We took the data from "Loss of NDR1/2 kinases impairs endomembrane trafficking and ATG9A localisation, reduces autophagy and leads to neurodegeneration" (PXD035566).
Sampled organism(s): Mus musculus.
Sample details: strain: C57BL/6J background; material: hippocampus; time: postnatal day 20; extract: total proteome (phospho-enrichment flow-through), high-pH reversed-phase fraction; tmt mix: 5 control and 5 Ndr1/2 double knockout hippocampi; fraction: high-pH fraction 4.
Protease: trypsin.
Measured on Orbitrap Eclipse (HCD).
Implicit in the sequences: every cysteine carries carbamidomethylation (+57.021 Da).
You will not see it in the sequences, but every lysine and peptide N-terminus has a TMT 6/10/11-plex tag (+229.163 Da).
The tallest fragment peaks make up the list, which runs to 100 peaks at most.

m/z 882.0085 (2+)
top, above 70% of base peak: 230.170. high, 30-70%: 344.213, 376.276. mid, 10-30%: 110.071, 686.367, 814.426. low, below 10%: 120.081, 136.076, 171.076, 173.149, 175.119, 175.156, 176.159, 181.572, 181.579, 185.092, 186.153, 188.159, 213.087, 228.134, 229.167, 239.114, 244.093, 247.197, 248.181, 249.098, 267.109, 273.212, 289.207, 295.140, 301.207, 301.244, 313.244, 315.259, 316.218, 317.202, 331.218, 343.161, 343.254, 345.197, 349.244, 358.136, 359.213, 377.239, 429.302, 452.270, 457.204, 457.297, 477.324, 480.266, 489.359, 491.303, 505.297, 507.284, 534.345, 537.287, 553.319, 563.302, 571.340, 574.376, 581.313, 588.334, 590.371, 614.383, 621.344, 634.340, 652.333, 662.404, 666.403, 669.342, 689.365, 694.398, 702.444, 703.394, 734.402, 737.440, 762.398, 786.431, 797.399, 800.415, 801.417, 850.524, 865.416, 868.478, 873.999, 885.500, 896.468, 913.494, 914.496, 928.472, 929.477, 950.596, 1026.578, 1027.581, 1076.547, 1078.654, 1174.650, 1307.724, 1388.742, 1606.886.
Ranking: {"NINDQVLFVDK": 0.99}
Mods: only the fixed ones
Error: -0.4 ppm
Intensity explained: 58%
Backbone bonds with an ion: 10 of 10
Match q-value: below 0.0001
Source protein: Interleukin-18 (Il18, P70380)
Neutral mass: 1762.002 Da
Order taken from the database: none
Interpreted peaks: immonium F 120.081, whole tag 230.170, a(1) 316.218, int IND 343.161, b(1) 344.213, int NDQ 358.136, y(1) 376.276, a(2) 429.302, int NDQV 457.204, b(2) 457.297, y(2) 491.303, b(3) 571.340, y(8)-NH3 2+ 588.334, y(3) 590.371, b(4)-NH3 669.342, b(4) 686.367, y(4) 737.440, a(5) 786.431, b(5)-NH3 797.399, b(5) 814.426, y(5) 850.524, a(6) 885.500, b(6)-NH3 896.468, b(6) 913.494, b(6) isotope 914.496, b(7) 1026.578, b(7) isotope 1027.581